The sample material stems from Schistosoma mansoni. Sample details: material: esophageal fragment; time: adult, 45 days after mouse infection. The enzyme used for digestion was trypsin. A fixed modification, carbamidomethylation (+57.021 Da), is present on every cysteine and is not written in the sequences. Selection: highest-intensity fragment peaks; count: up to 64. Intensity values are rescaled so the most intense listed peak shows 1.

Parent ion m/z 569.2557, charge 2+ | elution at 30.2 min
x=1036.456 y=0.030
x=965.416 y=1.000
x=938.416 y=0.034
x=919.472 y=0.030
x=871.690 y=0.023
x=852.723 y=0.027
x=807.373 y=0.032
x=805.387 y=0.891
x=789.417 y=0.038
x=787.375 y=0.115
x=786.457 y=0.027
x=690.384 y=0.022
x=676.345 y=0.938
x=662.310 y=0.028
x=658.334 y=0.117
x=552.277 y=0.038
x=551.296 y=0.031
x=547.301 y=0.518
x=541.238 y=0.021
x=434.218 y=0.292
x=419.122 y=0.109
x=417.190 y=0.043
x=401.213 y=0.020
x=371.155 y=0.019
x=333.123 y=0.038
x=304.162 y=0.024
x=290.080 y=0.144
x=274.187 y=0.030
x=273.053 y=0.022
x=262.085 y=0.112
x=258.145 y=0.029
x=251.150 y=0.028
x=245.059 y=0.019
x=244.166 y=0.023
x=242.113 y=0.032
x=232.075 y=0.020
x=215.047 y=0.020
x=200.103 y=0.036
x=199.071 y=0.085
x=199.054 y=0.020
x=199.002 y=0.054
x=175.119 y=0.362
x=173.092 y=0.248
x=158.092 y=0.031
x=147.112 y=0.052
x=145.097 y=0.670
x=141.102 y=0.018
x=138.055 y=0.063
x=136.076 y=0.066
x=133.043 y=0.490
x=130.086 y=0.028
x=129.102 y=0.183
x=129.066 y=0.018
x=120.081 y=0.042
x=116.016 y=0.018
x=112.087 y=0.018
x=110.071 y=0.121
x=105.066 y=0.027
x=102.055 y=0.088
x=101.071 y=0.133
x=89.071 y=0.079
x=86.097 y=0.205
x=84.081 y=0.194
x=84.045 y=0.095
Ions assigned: 175.119 y1 | 274.187 y2 | 434.218 y3 | 547.301 y4 | 676.345 y5 | 805.387 y6 | 965.416 y7 | 1036.456 y8 | 173.092 b2 | 333.123 b3 | 158.092 y1-NH3 | 417.190 y3-NH3 | 658.334 y5-H2O | 787.375 y6-H2O | 145.097 a2 | 232.075 int(AC) | 262.085 int(CE-CO) | 290.080 int(CE) | 419.122 int(CEE) | 84.045 immonium E-H2O | 86.097 immonium L/I | 102.055 immonium E | 112.087 immonium R-NH3 | 133.043 immonium C(cam)
Leading candidate: TACEELCVR [99%]
Mods: only the fixed ones | Intensity explained: 78% | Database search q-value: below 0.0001 | Source protein: Putative kunitz-type protease inhibitor (A0A3Q0KFV5) | Protein positions: 320-328 | Species: Schistosoma mansoni | Measured neutral mass: 1136.497 Da